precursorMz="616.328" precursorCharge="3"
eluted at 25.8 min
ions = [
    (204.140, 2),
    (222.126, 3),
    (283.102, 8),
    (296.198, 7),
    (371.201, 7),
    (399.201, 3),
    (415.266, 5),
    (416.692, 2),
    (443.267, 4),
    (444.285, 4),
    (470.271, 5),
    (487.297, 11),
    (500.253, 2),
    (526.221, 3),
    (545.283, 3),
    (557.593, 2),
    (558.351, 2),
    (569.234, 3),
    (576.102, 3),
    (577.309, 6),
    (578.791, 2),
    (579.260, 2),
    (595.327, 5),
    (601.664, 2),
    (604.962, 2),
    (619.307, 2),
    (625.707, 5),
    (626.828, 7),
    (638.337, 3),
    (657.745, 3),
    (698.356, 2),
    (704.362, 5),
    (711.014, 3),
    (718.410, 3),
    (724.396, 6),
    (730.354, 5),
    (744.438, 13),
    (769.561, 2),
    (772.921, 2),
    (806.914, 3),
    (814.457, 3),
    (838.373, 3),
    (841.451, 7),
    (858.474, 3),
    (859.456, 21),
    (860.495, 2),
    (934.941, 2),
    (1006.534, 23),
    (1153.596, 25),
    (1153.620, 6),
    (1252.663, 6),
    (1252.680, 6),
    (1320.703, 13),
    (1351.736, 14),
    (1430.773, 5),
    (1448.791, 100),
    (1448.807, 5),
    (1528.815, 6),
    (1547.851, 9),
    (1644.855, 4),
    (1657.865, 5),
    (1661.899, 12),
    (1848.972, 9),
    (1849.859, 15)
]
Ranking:
1) GQNVPVVFFN(deam)KEPSRK 98%
Formula: C84H131N23O24; Calculated monoisotopic mass: 1845.9737 Da; Source protein: D-galactose/methyl-galactoside binding periplasmic protein MglB (mglB, P0AEE5); Order not fixed by the main ion series: G1-Q2, K11-E12, P13-K16
Marked peaks:
mz,ion
283.10,b3-NH3
296.20,VPV internal
371.20,a4
399.20,b4
443.27,PVVF internal
470.27,y4-NH3
487.30,y4
577.31,y9++
595.33,b6
626.83,y10++
744.44,y6
841.45,b8
859.46,y7
1006.53,y8
1153.60,y9
1252.66,y10
1351.74,y11
1430.77,y12-H2O
1448.79,y12
1547.85,y13
1644.86,y14-NH3
1661.90,y14

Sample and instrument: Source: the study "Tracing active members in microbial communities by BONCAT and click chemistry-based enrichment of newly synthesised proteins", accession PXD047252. Species in the dataset: Saccharomyces cerevisiae and Escherichia coli str. K-12 substr. W3110. The study develops a workflow to enrich newly synthesised proteins labelled by BONCAT (azidohomoalanine) using click chemistry and streptavidin affinity capture for metaproteomics. It was tested on a mixture of AHA-labelled E. coli shifted from glucose to lactose and unlabelled yeast. It was then applied to a laboratory biogas reactor community shifted from glucose to ethanol. Recorded for this sample: extract: newly synthesised protein eluate (amino acid-blocked streptavidin beads). The proteins had been digested by trypsin. The measurements were made on Bruker Daltonics timsTOF series.